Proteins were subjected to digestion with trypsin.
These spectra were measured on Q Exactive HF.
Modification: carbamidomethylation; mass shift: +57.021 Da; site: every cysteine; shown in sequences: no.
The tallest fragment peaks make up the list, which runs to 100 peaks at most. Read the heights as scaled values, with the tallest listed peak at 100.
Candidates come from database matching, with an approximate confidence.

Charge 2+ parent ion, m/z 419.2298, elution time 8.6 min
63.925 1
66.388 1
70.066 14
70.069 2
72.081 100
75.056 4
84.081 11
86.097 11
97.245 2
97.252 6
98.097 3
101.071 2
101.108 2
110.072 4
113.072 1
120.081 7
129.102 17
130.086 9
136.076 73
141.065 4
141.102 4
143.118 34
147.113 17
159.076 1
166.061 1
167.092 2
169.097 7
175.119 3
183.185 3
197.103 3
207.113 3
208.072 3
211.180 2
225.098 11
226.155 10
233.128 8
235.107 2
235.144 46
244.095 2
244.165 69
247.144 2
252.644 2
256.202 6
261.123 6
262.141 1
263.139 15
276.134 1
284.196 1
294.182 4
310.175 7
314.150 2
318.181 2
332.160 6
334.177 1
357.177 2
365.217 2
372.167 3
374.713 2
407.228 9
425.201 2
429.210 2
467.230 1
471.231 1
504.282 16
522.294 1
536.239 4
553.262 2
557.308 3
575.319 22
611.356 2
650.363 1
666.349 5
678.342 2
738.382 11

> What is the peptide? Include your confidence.
VYAPYPK (prob. 99%)

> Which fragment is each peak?
70.066 is imm. P, 72.081 is imm. V, 84.081 is imm. K-NH3, 101.108 is imm. K, 129.102 is y1-H2O, 130.086 is y1-NH3, 136.076 is imm. Y, 141.102 is internal AP-CO, 147.113 is y1, 169.097 is internal AP, 207.113 is internal YA-CO, 226.155 is y2-H2O, 233.128 is internal PY-CO, 235.107 is internal YA, 235.144 is a2, 244.165 is y2, 252.644 is y4(2+), 261.123 is internal PY, 263.139 is b2, 332.160 is internal YAP, 334.177 is b3, 407.228 is y3, 429.210 is internal APYP, 504.282 is y4, 575.319 is y5, 738.382 is y6

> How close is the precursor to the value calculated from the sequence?
The deviation from the calculated m/z of 419.2289 is +2.2 ppm.

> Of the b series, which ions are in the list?
b2 and b3.